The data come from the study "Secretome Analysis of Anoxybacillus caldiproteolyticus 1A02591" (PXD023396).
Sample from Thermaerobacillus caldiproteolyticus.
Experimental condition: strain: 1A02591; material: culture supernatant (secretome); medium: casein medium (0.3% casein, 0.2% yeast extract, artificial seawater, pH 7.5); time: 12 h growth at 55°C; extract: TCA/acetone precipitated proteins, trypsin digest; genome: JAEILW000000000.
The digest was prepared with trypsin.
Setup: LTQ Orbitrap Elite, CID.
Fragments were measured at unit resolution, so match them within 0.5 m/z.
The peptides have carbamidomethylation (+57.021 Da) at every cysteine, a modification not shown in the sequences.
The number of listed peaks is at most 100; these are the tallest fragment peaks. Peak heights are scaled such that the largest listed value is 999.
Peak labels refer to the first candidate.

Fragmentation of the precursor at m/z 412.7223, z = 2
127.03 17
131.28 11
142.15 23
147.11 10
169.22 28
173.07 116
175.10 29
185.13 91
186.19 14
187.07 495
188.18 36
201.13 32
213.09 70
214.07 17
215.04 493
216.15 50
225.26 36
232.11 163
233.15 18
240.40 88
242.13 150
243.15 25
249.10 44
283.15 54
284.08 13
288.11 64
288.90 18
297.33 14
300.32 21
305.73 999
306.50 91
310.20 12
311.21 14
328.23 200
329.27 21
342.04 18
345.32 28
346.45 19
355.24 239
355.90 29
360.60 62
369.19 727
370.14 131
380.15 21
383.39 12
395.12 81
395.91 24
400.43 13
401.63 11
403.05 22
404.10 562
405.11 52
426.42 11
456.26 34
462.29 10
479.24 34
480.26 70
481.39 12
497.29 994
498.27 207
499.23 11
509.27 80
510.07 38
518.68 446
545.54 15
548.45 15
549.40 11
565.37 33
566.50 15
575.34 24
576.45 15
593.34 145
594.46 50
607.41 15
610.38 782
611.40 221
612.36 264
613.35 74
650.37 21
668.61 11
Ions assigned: 175.10 -> y_1; 232.11 -> y_2; 369.19 -> y_3; 497.29 -> y_4; 610.38 -> y_5; 305.73 -> y_5^2; 355.24 -> y_6^2; 215.04 -> b_2; 328.23 -> b_3; 456.26 -> b_4; 593.34 -> b_5; 650.37 -> b_6; 479.24 -> y_4-H2O; 480.26 -> y_4-NH3; 575.34 -> b_5-H2O; 187.07 -> a_2; 300.32 -> a_3; 565.37 -> a_5; 404.10 -> p-H2O^2; 370.14 -> y_3 isotope; 481.39 -> y_4-NH3 isotope; 498.27 -> y_4 isotope; 594.46 -> b_5 isotope; 611.40 -> y_5 isotope
Peptide candidates:
#1 DVIQHGR	very high, 99%
PTMs: none
Formula: C34H57N13O11
Mass error: -0.0 ppm
Share of listed intensity explained: 72%
Protein: Cytochrome c550 (HNR31_000263, A0A7V9Z3U3)
Stretches of unproven order: none